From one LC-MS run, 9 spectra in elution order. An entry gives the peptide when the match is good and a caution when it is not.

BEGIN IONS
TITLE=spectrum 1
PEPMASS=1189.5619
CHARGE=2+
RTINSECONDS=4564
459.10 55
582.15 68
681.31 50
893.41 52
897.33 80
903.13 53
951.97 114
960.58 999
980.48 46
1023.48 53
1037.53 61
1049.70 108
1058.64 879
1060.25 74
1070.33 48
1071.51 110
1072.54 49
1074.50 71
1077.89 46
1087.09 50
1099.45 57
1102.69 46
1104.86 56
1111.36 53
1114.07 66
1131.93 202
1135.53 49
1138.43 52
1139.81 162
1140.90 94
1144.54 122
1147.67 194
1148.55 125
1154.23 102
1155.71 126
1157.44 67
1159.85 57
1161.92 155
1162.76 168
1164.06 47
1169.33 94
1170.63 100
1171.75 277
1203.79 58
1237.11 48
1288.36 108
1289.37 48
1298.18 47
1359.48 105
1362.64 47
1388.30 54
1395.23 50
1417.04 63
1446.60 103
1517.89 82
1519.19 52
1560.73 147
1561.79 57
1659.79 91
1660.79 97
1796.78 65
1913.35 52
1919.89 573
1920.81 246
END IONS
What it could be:
* DFPVPYVNSAVEYSEVGGGYTK, 99%
Fragment ions: 582.15 = y6, 681.31 = y7, 897.33 = y9, 1060.25 = y10, 1288.36 = y12, 1359.48 = y13, 1446.60 = y14, 1560.73 = y15, 1659.79 = y16, 1919.89 = y18, 960.58 = y18++, 1058.64 = y20++, 1131.93 = y21++, 459.10 = b4, 1796.78 = b16, 1049.70 = y20-H2O++, 1289.37 = y12 M+1, 1561.79 = y15 M+1, 1660.79 = y16 M+1, 1920.81 = y18 M+1

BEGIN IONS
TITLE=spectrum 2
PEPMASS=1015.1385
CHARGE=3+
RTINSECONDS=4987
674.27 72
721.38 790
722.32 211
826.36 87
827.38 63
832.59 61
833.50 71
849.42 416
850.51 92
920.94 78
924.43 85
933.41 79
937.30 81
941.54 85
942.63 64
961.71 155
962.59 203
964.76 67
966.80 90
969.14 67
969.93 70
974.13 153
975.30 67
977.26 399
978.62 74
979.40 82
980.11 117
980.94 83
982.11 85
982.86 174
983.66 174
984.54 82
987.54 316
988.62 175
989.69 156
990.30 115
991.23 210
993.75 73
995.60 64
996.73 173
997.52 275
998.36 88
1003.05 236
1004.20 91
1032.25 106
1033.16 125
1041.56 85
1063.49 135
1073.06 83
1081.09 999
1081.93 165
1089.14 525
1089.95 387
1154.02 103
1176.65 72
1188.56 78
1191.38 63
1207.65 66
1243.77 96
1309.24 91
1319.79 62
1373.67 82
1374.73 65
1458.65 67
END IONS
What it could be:
* AAPGGGGATDAGPEDSFFEM[Oxidation]VTLQPGGVYTK, 90%
Fragment ions: 721.38 = y7, 849.42 = y8, 962.59 = y9, 1063.49 = y10, 1081.09 = y19++, 826.36 = b11, 1458.65 = b17, 941.54 = b20++, 991.23 = b21++, 1041.56 = b22++, 982.11 = b21-H2O++, 1089.14 = b23-H2O++, 722.32 = y7 M+1, 850.51 = y8 M+1

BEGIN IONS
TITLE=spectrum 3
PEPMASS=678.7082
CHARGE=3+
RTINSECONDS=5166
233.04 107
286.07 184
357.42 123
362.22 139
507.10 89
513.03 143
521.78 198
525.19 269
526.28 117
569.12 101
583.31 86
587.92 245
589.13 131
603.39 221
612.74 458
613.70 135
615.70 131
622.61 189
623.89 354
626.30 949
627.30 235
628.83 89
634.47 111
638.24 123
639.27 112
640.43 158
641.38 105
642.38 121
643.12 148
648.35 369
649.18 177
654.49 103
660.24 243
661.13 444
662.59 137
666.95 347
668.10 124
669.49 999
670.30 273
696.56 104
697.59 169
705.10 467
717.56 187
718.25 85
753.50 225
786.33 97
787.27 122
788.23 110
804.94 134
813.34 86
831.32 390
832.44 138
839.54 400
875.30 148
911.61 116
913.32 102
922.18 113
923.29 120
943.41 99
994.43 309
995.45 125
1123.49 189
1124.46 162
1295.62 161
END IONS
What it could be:
* DGLAPASLDTILGALPPPTSK, 90%
Fragment ions: 626.30 = y6, 839.54 = y17++, 875.30 = y18++, 286.07 = b3, 525.19 = b6, 612.74 = b13++, 1295.62 = b14, 648.35 = b14++, 705.10 = b15++, 753.50 = b16++, 526.28 = b6 M+1, 627.30 = y6 M+1

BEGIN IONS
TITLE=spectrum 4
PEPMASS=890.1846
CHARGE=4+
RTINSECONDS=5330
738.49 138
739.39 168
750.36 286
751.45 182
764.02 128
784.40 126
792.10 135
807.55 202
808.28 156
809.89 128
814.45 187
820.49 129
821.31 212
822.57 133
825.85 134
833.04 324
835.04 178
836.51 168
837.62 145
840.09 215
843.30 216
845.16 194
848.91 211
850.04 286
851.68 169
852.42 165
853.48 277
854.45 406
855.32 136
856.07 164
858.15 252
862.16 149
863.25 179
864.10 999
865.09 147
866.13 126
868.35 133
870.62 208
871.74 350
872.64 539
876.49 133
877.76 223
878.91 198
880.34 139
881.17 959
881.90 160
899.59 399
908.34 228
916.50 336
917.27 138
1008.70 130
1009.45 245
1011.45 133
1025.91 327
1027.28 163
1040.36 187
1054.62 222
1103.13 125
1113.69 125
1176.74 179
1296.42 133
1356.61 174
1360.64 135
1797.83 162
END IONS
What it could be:
* AASAIEPFALEQLEANAAPPEVSELTSADVMEEK, 60%
Fragment ions: 750.36 = y6, 821.31 = y7, 908.34 = y8, 1009.45 = y9, 881.17 = y16++, 916.50 = y17++, 864.10 = b17++, 1797.83 = b18, 899.59 = b18++, 751.45 = y6 M+1

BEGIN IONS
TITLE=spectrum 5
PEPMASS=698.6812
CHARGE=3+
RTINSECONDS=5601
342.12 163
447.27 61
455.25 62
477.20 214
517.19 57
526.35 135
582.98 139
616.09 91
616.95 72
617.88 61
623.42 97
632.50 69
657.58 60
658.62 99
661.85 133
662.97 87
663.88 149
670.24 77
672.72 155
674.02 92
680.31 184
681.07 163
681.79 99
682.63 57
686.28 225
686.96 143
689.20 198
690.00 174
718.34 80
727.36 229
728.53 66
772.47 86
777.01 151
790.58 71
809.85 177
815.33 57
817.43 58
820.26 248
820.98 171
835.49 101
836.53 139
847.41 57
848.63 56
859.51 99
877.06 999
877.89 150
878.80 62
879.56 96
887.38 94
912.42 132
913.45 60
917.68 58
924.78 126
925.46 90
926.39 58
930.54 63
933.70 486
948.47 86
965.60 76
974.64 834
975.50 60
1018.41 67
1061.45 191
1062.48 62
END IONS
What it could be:
* DLILSVMSAMGEEQIC[Carbamidomethyl]AVK, 99%
Fragment ions: 477.20 = y4, 718.34 = y6, 847.41 = y7, 517.19 = y9++, 582.98 = y10++, 661.85 = y12++, 727.36 = y13++, 777.01 = y14++, 820.26 = y15++, 877.06 = y16++, 933.70 = y17++, 342.12 = b3, 455.25 = b4, 772.47 = b7, 859.51 = b8, 930.54 = b9, 1061.45 = b10, 974.64 = b18++, 912.42 = b9-H2O, 913.45 = b9-H2O M+1, 1062.48 = b10 M+1

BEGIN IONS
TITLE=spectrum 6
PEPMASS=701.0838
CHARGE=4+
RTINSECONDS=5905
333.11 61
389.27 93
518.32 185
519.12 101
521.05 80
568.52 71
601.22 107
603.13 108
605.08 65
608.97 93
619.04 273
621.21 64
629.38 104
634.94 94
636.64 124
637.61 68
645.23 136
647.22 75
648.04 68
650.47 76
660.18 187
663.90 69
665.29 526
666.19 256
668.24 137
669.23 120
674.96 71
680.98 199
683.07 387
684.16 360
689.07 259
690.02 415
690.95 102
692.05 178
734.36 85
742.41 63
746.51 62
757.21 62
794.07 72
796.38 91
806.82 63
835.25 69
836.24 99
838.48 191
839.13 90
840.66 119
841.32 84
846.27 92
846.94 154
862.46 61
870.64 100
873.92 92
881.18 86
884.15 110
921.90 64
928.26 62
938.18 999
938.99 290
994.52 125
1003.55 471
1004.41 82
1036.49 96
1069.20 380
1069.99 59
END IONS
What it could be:
* TYELGGPDIYTVHDLAEMMFETIR, 90%
Fragment ions: 389.27 = y3, 518.32 = y4, 665.29 = y5, 333.11 = y5++, 796.38 = y6, 846.94 = y14++, 621.21 = b6, 873.92 = b16++, 938.18 = b17++, 1003.55 = b18++, 1069.20 = b19++, 994.52 = b18-H2O++, 666.19 = y5 M+1

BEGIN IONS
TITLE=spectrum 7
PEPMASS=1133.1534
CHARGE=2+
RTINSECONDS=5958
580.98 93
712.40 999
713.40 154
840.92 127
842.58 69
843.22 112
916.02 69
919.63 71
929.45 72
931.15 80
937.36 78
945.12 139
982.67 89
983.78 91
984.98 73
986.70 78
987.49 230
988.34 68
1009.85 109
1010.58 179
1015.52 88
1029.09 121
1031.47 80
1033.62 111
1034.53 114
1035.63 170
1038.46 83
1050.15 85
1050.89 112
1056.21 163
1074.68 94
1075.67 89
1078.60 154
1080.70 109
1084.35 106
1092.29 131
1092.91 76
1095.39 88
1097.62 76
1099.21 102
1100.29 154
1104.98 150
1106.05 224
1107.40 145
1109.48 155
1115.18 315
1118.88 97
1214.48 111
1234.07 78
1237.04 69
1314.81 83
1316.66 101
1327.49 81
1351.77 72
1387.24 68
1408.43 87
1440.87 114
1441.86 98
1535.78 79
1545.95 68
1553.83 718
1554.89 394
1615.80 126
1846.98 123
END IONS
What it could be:
* IPGVGLLYTELVQGIPPVFPR, 90%
Fragment ions: 712.40 = y6, 1010.58 = y9, 1109.48 = y10, 1351.77 = y12, 1615.80 = y14, 1440.87 = b14, 1553.83 = b15, 1846.98 = b18, 1535.78 = b15-H2O, 1015.52 = a10, 713.40 = y6 M+1, 1441.86 = b14 M+1, 1554.89 = b15 M+1

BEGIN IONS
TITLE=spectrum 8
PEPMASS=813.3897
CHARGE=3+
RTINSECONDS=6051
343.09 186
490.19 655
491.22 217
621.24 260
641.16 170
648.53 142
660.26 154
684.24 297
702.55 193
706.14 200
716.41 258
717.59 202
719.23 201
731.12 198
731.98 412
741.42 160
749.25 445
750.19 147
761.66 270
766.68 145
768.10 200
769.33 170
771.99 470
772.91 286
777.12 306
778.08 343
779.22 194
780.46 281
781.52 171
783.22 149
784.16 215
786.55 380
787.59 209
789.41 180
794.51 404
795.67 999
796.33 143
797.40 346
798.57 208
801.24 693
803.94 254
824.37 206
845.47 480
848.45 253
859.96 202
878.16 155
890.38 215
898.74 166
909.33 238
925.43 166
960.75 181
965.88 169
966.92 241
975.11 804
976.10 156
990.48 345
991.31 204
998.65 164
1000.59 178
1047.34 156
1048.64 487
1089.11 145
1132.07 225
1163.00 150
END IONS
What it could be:
* GVDLDALLDM[Oxidation]STDDLVQMFPAR, 90%
Fragment ions: 343.09 = y3, 490.19 = y4, 621.24 = y5, 749.25 = y6, 848.45 = y7, 878.16 = y15++, 684.24 = b7, 797.40 = b8, 795.67 = b15++, 845.47 = b16++, 909.33 = b17++, 975.11 = b18++, 1048.64 = b19++, 965.88 = b18-H2O++, 491.22 = y4 M+1, 750.19 = y6 M+1, 798.57 = b8 M+1

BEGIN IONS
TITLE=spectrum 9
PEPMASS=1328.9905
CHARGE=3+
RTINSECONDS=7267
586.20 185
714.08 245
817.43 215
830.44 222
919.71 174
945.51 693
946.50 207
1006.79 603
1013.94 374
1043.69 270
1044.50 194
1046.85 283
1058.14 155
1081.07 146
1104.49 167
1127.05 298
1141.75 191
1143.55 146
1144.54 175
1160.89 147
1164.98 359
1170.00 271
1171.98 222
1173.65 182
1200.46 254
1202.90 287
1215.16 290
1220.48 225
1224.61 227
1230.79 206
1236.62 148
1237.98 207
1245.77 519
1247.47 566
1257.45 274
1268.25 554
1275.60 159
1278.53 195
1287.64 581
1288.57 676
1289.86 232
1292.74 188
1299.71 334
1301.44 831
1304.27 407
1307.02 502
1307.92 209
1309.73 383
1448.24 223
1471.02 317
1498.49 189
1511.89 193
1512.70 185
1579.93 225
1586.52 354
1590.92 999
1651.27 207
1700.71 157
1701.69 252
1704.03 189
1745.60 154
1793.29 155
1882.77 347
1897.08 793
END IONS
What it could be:
* YDTNSAESSTFAAGIALEALAGVVSLSDAEVDPSMIGVVK, 60%
Fragment ions: 830.44 = y8, 945.51 = y9, 1173.65 = y11, 1043.69 = y21++, 1143.55 = y23++, 1200.46 = y24++, 1586.52 = b16, 1006.79 = b20++, 1170.00 = b24++, 1471.02 = b30++, 1257.45 = b12-NH3, 1882.77 = b19-NH3, 1511.89 = b31-H2O++, 946.50 = y9 M+1

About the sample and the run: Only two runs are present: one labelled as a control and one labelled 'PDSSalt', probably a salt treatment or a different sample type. The proteins had been digested by trypsin. Fragmentation: CID. Fragment tolerance: 0.5 m/z.